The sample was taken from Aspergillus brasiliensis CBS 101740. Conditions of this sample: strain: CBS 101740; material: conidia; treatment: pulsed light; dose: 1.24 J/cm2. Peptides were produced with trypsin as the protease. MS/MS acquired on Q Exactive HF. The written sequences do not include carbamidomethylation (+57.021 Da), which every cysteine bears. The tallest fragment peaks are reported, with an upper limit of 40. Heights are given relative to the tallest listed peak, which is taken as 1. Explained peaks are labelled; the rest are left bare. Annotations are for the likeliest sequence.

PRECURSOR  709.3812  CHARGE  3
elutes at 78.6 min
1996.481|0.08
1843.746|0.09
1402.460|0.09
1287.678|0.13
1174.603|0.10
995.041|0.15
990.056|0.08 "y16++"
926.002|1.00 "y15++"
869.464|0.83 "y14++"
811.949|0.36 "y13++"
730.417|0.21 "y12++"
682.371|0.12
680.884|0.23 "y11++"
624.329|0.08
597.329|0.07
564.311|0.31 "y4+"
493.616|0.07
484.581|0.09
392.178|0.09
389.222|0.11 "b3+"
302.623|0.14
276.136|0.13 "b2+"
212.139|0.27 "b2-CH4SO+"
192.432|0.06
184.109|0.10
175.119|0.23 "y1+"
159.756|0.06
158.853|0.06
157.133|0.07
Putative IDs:
#1 M[+15.9949]KLDYVLALRVEDFLER - near certain
Mods: oxidation on M1
Molecular formula: C96H156N24O28S
Explained intensity: 70%
Bond coverage: 8 of 16
Source protein: Uncharacterized protein (ASPBRDRAFT_37783, A0A1L9UUU8)
Location: 91-107